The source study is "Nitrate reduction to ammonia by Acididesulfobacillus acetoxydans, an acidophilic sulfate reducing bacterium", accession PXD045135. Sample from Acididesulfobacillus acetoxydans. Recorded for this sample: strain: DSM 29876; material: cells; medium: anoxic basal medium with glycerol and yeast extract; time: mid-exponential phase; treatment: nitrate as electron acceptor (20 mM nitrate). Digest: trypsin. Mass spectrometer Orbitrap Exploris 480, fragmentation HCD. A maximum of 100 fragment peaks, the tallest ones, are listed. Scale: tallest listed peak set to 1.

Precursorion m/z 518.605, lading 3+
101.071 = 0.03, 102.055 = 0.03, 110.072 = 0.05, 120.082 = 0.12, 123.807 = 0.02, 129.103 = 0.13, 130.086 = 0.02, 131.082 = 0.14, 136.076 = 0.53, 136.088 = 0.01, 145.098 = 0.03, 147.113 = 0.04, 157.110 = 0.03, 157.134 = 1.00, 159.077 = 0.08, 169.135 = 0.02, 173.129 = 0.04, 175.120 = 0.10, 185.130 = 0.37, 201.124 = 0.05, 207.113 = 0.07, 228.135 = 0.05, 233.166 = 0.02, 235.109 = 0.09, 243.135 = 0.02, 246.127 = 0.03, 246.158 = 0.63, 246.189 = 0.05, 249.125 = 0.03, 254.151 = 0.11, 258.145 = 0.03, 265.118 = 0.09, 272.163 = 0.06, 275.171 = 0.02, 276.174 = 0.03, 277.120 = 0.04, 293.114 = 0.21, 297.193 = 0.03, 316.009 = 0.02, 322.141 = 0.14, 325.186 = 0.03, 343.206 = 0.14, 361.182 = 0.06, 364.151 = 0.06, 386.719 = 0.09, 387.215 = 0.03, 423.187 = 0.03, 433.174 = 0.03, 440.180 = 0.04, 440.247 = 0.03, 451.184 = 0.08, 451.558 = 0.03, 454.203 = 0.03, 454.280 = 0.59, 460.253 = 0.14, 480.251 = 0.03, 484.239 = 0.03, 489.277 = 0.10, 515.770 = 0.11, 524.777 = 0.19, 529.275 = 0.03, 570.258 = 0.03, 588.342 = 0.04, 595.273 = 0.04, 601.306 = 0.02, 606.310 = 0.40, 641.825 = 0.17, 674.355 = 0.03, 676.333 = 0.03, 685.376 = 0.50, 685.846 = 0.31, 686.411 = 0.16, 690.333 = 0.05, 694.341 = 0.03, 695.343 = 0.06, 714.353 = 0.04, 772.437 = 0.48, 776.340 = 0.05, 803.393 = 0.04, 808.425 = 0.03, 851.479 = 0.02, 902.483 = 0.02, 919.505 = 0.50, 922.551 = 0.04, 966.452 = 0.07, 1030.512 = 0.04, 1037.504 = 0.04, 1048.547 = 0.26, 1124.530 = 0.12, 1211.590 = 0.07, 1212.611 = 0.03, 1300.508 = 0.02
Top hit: ALSAYEFSPVKDAR
Probability: 99%
Molecular formula: C70H108N18O22
Calculated monoisotopic mass: 1552.7886 Da
Intensity explained: 69%
Cleavages seen: 12 of 13
Protein: Collagenase-like protease (DEACI_1502, A0A8S0W870)
Location: 421-434
Protein's organism: Acididesulfobacillus acetoxydans
Matched peaks: 157.134 [a2]; 246.158 [y2]; 136.076 [imm(Y)]; 919.505 [y8]; 772.437 [y7]; 606.310 [y10^2]; 185.130 [b2]; 1048.547 [y9]; 293.114 [internal-YE]; 524.777 [y9^2]; 641.825 [y11^2]; 131.082 [internal-SA-28]; 322.141 [internal-SAY]; 460.253 [y8^2]; 343.206 [y6^2]; 120.082 [imm(F)]; 254.151 [b3-18]; 515.770 [y9-18^2]; 175.120 [y1]; 489.277 [y4]; 386.719 [y7^2]; 235.109 [internal-AY]; 265.118 [internal-YE-28]; 451.184 [internal-SAYE]; 159.077 [internal-SA]; 207.113 [internal-AY-28]; 966.452 [b9]; 1211.590 [y10]; 272.163 [b3]; 361.182 [y3]; 364.151 [internal-AYE]; 690.333 [b13^2]; 201.124 [internal-LS]; 277.120 [internal-EF]; 440.180 [internal-YEF]; 588.342 [y5]; 173.129 [internal-LS-28]; 1030.512 [y9-18]; 676.333 [y12-18^2]; 249.125 [internal-EF-28]; 102.055 [imm(E)]; 157.110 [y1-18]; 325.186 [b4-18]; 902.483 [y8-17]